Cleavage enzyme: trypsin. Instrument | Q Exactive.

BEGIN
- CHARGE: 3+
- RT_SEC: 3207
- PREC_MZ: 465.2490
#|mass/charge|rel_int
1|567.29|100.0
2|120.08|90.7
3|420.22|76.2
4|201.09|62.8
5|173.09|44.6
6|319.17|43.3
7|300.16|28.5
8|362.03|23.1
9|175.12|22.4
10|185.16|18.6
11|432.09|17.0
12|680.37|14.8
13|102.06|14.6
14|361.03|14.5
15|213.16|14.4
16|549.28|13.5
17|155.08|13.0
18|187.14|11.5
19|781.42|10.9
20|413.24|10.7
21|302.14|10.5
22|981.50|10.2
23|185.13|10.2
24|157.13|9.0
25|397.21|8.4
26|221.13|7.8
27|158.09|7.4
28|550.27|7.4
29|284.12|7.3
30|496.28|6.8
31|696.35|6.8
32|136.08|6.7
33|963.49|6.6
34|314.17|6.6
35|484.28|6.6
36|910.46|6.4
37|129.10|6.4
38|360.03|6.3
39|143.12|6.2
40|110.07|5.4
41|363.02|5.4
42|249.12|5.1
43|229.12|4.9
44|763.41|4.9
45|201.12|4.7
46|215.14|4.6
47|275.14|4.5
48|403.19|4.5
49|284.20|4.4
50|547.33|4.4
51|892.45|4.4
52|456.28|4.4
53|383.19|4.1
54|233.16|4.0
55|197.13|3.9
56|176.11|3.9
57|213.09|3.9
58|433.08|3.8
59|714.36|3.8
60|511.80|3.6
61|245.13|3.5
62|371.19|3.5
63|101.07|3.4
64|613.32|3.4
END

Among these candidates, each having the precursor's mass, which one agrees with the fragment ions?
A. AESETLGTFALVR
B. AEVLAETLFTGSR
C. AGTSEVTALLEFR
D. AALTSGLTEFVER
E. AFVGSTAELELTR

B, that is, AEVLAETLFTGSR. The b and y ion matches total 2 for A, 14 for B, 1 for C, 1 for D and 1 for E.

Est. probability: 0.99
Ions assigned: 102.06 E immonium | 120.08 F immonium | 157.13 int LA-CO | 158.09 y1-NH3 | 173.09 a2 | 175.12 y1 | 185.13 int LA | 185.16 int VL-CO | 187.14 int TL-CO | 197.13 int TL-H2O | 201.09 b2 | 201.12 int EV-CO | 213.16 int VL | 215.14 int TL | 221.13 int FT-CO | 229.12 int EV | 245.13 y2-NH3 | 249.12 int FT | 275.14 y5-H2O++ | 284.20 int VLA | 300.16 b3 | 314.17 int LAE | 319.17 y3 | 403.19 y4-NH3 | 413.24 b4 | 420.22 y4 | 456.28 a5 | 484.28 b5 | 549.28 y5-H2O | 567.29 y5 | 613.32 b6 | 680.37 y6 | 696.35 b7-H2O | 714.36 b7 | 763.41 y7-H2O | 781.42 y7 | 892.45 y8-H2O | 910.46 y8 | 963.49 y9-H2O | 981.50 y9